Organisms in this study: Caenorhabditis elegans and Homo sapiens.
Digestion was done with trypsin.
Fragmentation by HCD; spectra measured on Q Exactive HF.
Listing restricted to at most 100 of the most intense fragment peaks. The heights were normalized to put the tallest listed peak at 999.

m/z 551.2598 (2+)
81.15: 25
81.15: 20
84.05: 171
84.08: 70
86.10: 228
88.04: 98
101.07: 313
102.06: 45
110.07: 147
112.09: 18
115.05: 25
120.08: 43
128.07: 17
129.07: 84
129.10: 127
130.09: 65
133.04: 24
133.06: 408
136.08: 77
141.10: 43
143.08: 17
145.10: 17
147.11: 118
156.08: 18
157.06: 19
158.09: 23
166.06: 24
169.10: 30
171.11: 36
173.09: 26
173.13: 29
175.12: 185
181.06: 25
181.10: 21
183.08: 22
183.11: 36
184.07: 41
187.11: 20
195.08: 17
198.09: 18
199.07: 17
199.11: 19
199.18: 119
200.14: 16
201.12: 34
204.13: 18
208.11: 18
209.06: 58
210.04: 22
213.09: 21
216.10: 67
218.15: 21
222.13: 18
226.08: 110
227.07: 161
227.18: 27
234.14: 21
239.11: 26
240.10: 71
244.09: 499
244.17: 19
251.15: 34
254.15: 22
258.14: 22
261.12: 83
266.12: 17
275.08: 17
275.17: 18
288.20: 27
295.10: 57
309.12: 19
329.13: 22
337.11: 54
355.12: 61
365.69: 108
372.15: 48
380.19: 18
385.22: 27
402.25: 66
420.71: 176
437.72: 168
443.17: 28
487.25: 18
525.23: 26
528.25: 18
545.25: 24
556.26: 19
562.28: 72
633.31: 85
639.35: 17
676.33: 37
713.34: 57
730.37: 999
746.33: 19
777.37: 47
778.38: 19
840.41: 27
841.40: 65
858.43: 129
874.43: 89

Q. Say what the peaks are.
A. imm Q-17 = 84.05 | imm L/I = 86.10 | a1 = 88.04 | imm Q = 101.07 | imm R-17 = 112.09 | imm C(cam) = 133.04 | PA-28 internal = 141.10 | y1-17 = 158.09 | PA internal = 169.10 | y1 = 175.12 | a2 = 216.10 | b2-18 = 226.08 | b2-17 = 227.07 | b2 = 244.09 | C(cam)N internal = 275.08 | y2 = 288.20 | PAC(cam) internal = 329.13 | b3-17 = 355.12 | y6^2+ = 365.69 | b3 = 372.15 | y3-17 = 385.22 | y3 = 402.25 | PAC(cam)N internal = 443.17 | y4-17 = 545.25 | PAC(cam)NL internal = 556.26 | y4 = 562.28 | y5 = 633.31 | y6-17 = 713.34 | y6 = 730.37 | y7-17 = 841.40 | y7 = 858.43

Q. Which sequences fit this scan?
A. DQQPAC(cam)NLR
Confidence: near certain, 99%
Other candidates: none